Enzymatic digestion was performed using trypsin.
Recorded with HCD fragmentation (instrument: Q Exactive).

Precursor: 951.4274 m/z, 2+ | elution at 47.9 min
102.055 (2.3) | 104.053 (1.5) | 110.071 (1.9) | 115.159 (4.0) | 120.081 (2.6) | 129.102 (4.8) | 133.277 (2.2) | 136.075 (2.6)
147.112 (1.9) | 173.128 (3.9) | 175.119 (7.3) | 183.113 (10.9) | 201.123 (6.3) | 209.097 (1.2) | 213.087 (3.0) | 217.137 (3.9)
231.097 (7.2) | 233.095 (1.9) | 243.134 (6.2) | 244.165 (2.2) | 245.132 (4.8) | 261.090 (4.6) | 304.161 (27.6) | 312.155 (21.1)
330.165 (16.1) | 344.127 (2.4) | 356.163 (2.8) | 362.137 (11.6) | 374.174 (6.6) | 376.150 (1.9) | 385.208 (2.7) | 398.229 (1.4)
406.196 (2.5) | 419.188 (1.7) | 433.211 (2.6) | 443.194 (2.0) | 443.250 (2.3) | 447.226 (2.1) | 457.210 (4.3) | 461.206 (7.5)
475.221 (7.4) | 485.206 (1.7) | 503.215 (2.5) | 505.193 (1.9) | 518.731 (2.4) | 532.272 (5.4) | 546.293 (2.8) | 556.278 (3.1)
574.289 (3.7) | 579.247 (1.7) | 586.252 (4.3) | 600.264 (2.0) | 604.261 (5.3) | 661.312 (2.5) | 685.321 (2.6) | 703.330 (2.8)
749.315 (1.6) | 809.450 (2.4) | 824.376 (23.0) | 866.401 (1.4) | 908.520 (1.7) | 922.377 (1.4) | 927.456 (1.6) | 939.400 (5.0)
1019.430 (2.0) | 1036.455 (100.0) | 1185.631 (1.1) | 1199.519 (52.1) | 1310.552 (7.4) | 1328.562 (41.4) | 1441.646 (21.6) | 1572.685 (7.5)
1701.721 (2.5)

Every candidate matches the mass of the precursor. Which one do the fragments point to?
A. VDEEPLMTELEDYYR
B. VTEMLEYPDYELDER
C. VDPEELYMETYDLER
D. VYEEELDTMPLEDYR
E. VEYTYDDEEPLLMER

Which one? B, VTEMLEYPDYELDER. Matched b and y ions per candidate: 1 for A, 21 for B, 4 for C, 1 for D and 2 for E.

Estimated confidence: 99%
Peak labels: 102.055 -> Imm-E | 104.053 -> Imm-M | 136.075 -> Imm-Y | 173.128 -> a2 | 175.119 -> y1 | 183.113 -> b2-H2O | 201.123 -> b2 | 213.087 -> int(PD) | 217.137 -> int(ML-CO) | 231.097 -> int(TE) | 233.095 -> int(EM-CO) | 243.134 -> int(LE) | 245.132 -> int(ML) | 261.090 -> int(EM) | 304.161 -> y2 | 312.155 -> b3-H2O | 330.165 -> b3 | 344.127 -> int(TEM-H2O) | 356.163 -> int(EML-H2O) | 362.137 -> int(TEM) | 374.174 -> int(EML) | 376.150 -> int(YPD) | 406.196 -> int(LEY) | 419.188 -> y3 | 433.211 -> a4 | 443.194 -> b4-H2O | 461.206 -> b4 | 475.221 -> int(TEML) | 503.215 -> int(EMLE) | 505.193 -> int(EYPD) | 518.731 -> y8(2+) | 532.272 -> y4 | 546.293 -> a5 | 556.278 -> b5-H2O | 574.289 -> b5 | 600.264 -> y9(2+) | 661.312 -> y5 | 685.321 -> b6-H2O | 703.330 -> b6 | 824.376 -> y6 | 866.401 -> b7 | 922.377 -> y7-NH3 | 939.400 -> y7 | 1019.430 -> y8-NH3 | 1036.455 -> y8 | 1199.519 -> y9 | 1310.552 -> y10-H2O | 1328.562 -> y10 | 1441.646 -> y11 | 1572.685 -> y12 | 1701.721 -> y13